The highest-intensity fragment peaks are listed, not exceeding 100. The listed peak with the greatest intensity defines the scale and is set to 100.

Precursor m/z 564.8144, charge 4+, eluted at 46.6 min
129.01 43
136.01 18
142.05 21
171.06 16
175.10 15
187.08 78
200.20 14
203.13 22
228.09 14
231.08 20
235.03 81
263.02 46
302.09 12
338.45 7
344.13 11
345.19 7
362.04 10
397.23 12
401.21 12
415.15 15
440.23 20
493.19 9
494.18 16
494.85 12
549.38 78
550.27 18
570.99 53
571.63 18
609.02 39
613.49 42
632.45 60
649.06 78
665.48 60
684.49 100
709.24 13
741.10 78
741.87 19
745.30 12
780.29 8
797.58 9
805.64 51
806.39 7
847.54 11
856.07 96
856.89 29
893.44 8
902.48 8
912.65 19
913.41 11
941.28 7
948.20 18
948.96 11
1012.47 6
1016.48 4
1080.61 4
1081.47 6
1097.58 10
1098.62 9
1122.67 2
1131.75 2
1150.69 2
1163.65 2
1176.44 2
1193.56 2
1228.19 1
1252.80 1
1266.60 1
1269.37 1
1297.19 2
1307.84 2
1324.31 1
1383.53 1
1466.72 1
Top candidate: MMVAITELAAKPAKFPRPER
P(correct): 99%
Mods: none
Matched intensity: 64%
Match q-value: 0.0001
Source protein: TRPM8 channel-associated factor homolog (LOC108711268, A0A1L8GZZ1)
Position in protein: 678-697
Measured neutral mass: 2255.228 Da
Order not fixed by the main ion series: P12-R17, P18-E19
Annotation: y1 at 175.10, a2 at 235.03, b2 at 263.02, b3-H2O at 344.13, b3 at 362.04, y3 at 401.21, b4-H2O at 415.15, y9++ at 549.38, y15+++ at 570.99, y16+++ at 609.02, y10++ at 613.49, y17+++ at 632.45, y11++ at 649.06, y18+++ at 665.48, y12++ at 684.49, y19+++ at 709.24, y13++ at 741.10, y14++ at 805.64, y15++ at 856.07, y16++ at 912.65, y17++ at 948.20, y9-NH3 at 1080.61, y9 at 1097.58

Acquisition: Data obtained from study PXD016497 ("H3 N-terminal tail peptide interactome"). The sample material stems from Xenopus laevis. Conditions of this sample: material: egg extract; extract: biotinylated H3.3 N-terminal tail peptide pull-down, streptavidin beads. Digestion protease: trypsin. Recorded with HCD fragmentation (instrument: Orbitrap Fusion). Low-resolution MS/MS; allow 0.5 m/z on fragment masses.